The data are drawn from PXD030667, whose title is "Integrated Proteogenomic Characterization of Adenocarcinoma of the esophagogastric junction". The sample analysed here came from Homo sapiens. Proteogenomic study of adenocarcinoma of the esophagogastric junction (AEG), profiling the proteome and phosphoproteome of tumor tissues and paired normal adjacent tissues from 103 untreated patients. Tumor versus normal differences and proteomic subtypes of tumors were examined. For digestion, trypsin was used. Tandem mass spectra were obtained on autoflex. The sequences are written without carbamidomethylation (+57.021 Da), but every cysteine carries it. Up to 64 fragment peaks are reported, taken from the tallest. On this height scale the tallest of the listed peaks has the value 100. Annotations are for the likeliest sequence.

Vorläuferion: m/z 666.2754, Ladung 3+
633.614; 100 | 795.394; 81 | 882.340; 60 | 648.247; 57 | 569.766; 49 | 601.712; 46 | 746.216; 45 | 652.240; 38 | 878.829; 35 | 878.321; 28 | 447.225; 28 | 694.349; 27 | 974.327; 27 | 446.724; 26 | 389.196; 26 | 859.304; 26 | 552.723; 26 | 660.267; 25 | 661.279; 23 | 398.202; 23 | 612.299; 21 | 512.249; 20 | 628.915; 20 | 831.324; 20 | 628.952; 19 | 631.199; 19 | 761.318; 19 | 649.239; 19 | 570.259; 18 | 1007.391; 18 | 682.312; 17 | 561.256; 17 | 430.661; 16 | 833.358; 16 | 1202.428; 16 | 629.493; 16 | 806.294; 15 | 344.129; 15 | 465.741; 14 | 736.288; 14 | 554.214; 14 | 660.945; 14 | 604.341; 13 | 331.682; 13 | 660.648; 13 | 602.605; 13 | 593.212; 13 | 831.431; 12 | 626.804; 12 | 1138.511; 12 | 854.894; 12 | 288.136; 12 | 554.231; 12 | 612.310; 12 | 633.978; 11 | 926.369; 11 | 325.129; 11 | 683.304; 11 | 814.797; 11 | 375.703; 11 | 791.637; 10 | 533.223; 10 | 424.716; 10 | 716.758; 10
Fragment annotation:
633.614 prec-98^3+
795.394 b7
882.340 b15^2+
648.247 y6-98
569.766 b10^2+
601.712 y10^2+
746.216 y6
652.240 y11^2+
878.829 y15^2+ isotope
878.321 y15^2+
447.225 b8^2+ isotope
694.349 b6
974.327 y8
446.724 b8^2+
389.196 b7-18^2+
859.304 y7
552.723 y10-98^2+
660.267 prec-18^3+
398.202 b7^2+
512.249 b9^2+
631.199 y5
761.318 y7-98
1007.391 y9-98
561.256 b10-17^2+
833.358 b15-98^2+
1202.428 y10
736.288 y13-98^2+
593.212 y10-17^2+
1138.511 b10
533.223 y5-98
716.758 y12^2+
Top hit: LKEGHETPMDIDS(ph)DDSK
Assignment confidence: favoured
Also possible: LKEGHETPMDIDSDDS(ph)K (outside chance)